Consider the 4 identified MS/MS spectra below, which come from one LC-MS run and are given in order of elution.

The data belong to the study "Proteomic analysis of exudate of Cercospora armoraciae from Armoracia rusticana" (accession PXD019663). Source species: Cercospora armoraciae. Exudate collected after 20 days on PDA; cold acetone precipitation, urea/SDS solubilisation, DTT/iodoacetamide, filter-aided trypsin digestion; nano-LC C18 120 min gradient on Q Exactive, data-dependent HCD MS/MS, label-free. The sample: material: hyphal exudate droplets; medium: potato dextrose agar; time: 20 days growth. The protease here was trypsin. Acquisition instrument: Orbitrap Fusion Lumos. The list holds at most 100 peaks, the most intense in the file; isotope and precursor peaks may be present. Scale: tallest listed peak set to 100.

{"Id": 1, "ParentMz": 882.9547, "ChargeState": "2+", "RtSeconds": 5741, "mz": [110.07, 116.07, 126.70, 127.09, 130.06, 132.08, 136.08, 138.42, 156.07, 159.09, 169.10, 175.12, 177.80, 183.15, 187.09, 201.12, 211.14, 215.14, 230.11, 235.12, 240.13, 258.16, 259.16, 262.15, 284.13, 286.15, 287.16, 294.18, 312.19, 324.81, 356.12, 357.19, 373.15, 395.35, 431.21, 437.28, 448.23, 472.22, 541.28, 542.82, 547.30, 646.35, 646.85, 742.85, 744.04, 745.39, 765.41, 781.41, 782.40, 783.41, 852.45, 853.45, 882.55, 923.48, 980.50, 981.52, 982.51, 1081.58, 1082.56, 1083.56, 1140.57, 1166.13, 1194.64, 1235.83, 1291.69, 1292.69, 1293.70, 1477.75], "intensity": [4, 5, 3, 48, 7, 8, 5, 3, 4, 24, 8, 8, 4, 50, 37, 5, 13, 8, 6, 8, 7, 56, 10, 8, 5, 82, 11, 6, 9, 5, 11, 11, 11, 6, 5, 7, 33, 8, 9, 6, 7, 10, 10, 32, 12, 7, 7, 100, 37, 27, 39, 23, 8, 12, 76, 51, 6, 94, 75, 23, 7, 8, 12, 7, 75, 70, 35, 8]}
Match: VWADPITGAAPHVWSR with an M+2 precursor
P(correct): 99%
Other possibilities: none
Share of listed intensity explained: 61%; Order taken from the database: V1-W2, P11-H12
Peak assignments: 781.41 y(6), 286.15 b(2), 980.50 y(9), 1291.69 y(12), 1292.69 y(12)+i, 258.16 a(2), 183.15 internal PI-28, 852.45 y(7), 1293.70 y(12)+2i, 448.23 y(3), 159.09 immonium W, 853.45 y(7)+i, 211.14 internal PI, 923.48 y(8), 1194.64 y(11), 357.19 b(3), 287.16 b(2)+i, 373.15 internal WAD, 646.35 y(12)(2+), 646.85 y(12)(2+)+i, 259.16 a(2)+i, 312.19 internal PIT, 541.28 y(10)(2+), 175.12 y(1), 235.12 internal PH, 472.22 b(4), 215.14 internal IT, 169.10 internal AP, 262.15 y(2), 1477.75 y(14), 547.30 y(4), 240.13 internal AAP, 230.11 internal TGA, 294.18 internal PIT-18, 284.13 internal ADP, 431.21 y(3)-17, 110.07 immonium H

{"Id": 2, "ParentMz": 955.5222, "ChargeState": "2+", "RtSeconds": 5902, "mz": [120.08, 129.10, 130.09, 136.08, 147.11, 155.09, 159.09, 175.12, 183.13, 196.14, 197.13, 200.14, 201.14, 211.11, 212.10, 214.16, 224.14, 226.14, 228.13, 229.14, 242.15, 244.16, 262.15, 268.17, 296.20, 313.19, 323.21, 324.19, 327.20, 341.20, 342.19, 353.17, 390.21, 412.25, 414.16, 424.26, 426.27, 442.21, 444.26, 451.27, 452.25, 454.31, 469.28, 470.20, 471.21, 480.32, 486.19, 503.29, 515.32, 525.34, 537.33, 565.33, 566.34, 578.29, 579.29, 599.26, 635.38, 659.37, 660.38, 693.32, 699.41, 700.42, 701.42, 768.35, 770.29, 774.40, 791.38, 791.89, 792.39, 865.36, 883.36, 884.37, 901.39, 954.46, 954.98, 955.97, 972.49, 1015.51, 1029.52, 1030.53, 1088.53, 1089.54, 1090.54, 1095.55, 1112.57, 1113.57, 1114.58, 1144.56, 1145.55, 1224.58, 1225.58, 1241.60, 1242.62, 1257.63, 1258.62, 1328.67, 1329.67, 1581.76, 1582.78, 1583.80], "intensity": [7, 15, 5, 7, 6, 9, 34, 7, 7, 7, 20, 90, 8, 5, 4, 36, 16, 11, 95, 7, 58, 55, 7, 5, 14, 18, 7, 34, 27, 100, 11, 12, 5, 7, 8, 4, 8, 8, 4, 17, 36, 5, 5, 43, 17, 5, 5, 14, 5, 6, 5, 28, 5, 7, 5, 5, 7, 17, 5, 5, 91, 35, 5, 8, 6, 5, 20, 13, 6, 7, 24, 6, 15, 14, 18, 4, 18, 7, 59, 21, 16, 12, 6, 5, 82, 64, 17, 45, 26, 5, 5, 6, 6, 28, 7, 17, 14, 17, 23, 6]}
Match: QLVQLALN(+0.98)GPTDGSSALPK
P(correct): 90%
Other possibilities: none
Share of listed intensity explained: 33%; Order taken from the database: Q1-L2, V3-Q4, P10-T11, G13-S14, S15-L17
Peak assignments: 1029.52 y(11), 242.15 b(2), 244.16 y(2), 1144.56 y(12), 214.16 a(2), 452.25 b(4)-17, 324.19 b(3)-17, 565.33 b(5)-17, 1257.63 y(13), 1145.55 y(12)+i, 1030.53 y(11)+i, 313.19 internal QLA, 972.49 y(10), 659.37 y(7), 1328.67 y(14), 451.27 b(4)-18, 224.14 b(2)-18, 1329.67 y(14)+i, 426.27 internal QLAL, 635.38 b(6)-18, 412.25 internal VQLA, 323.21 b(3)-18, 147.11 y(1), 515.32 y(5), 469.28 b(4), 566.34 b(5)-17+i, 774.40 y(8), 130.09 y(1)-17, 660.38 y(7)+i

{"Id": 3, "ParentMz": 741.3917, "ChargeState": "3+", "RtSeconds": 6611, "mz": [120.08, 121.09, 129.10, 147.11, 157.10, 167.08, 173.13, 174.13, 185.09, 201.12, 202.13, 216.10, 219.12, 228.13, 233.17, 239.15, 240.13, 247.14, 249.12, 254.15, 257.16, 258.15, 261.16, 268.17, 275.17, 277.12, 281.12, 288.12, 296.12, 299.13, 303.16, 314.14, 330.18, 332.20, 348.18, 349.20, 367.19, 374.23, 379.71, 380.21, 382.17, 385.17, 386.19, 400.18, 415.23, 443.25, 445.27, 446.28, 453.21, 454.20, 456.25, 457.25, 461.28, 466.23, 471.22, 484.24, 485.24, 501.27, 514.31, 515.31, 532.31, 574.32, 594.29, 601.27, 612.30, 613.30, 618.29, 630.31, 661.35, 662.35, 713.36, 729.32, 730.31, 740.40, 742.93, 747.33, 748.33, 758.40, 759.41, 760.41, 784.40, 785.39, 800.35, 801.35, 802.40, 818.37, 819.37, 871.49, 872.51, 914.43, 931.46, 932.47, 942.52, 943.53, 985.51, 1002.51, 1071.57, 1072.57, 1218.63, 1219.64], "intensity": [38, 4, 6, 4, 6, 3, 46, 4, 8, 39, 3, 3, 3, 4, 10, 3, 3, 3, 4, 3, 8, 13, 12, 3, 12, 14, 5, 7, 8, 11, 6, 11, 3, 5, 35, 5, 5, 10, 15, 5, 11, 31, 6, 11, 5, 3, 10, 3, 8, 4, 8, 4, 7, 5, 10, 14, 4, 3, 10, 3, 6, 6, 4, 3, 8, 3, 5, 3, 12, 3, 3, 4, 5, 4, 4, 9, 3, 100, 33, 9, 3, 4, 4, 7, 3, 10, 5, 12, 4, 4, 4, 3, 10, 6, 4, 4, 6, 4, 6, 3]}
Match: TVFLAPSNTAFEALPSEAVQK with an M+2 precursor
P(correct): 99%
Other possibilities: none
Share of listed intensity explained: 73%; Order taken from the database: T1-V2, F3-L4, P6-A10
Peak assignments: 758.40 y(7), 173.13 a(2), 201.12 b(2), 120.08 immonium F, 759.41 y(7)+i, 385.17 internal PSEA, 379.71 y(7)(2+), 484.24 internal PSEAV, 277.12 internal FE, 258.15 y(2)-17, 261.16 internal FL, 275.17 y(2), 661.35 y(6), 871.49 y(8), 400.18 internal PSNT, 299.13 internal PSN, 314.14 internal PSE, 445.27 y(4), 471.22 internal PSNTA, 514.31 b(5)-18, 942.52 y(9), 233.17 internal FL-28, 374.23 y(3), 760.41 y(7)+2i, 296.12 internal PSE-18, 257.16 y(2)-18, 612.30 internal PSEAVQ, 288.12 internal SEA, 461.28 b(4), 1218.63 y(11), 1071.57 y(10), 943.53 y(9)+i, 574.32 y(5), 532.31 b(5), 281.12 internal PSN-18, 380.21 y(7)(2+)+i, 618.29 internal PSNTAF, 332.20 internal FLA, 1072.57 y(10)+i, 485.24 internal PSEAV+i, 1002.51 b(10), 147.11 y(1), 121.09 immonium F+i, 249.12 internal FE-28, 985.51 b(10)-17, 174.13 a(2)+i, 228.13 internal VQ, 515.31 b(5)-18+i, 247.14 internal VF, 613.30 internal PSEAVQ+i, 662.35 y(6)+i, 330.18 b(3)-18, 1219.64 y(11)+i, 216.10 internal NT

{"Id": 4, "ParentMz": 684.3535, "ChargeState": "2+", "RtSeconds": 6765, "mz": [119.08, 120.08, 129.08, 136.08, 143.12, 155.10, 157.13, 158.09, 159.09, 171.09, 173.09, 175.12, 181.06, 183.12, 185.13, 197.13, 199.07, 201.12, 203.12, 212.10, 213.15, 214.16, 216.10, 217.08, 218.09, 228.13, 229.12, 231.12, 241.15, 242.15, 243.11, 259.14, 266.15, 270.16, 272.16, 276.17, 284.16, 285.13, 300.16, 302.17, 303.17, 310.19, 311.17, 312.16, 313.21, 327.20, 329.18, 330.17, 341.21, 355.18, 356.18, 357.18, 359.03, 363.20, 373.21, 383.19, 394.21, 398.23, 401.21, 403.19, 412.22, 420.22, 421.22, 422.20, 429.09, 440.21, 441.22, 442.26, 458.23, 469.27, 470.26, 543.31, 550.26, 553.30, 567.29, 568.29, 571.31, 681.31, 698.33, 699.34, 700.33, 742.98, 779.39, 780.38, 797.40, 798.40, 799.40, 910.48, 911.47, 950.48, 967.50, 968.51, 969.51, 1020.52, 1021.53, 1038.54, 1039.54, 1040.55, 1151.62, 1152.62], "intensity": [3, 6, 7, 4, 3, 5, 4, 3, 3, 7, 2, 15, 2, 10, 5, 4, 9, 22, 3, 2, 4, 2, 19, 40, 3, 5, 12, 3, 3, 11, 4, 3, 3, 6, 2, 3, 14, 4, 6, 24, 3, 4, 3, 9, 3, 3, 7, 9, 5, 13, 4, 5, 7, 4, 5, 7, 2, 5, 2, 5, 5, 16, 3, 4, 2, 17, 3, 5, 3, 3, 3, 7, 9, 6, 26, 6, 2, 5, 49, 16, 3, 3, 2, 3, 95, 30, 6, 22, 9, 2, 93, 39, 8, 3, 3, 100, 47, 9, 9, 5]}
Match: TN(+0.98)LAGIVMFGSTR
P(correct): 98%
Other possibilities: none
Share of listed intensity explained: 77%; Order taken from the database: T1-N2
Peak assignments: 1038.54 y(10), 797.40 y(7), 967.50 y(9), 698.33 y(6), 1039.54 y(10)+i, 217.08 b(2), 968.51 y(9)+i, 798.40 y(7)+i, 567.29 y(5), 302.17 a(3), 910.48 y(8), 201.12 internal N(+0.98)L-28, 440.21 b(5)-18, 420.22 y(4), 175.12 y(1), 229.12 internal N(+0.98)L, 242.15 internal LAG, 330.17 b(3), 199.07 b(2)-18, 312.16 b(3)-18, 550.26 y(5)-17, 1151.62 y(11), 1040.55 y(10)+2i, 969.51 y(9)+2i, 383.19 b(4)-18, 543.31 a(6), 300.16 internal N(+0.98)LA, 553.30 b(6)-18, 799.40 y(7)+2i, 120.08 immonium F, 568.29 y(5)+i, 681.31 y(6)-17, 403.19 y(4)-17, 1152.62 y(11)+i, 363.20 y(3), 259.14 y(2)-17, 441.22 b(5)-18+i, 780.38 y(7)-17, 458.23 b(5), 218.09 b(2)+i, 276.17 y(2), 421.22 y(4)+i, 303.17 a(3)+i, 158.09 y(1)-17, 1021.53 y(10)-18+i, 1020.52 y(10)-18, 203.12 internal VM-28, 231.12 internal VM, 950.48 y(9)-17, 571.31 b(6), 779.39 y(7)-18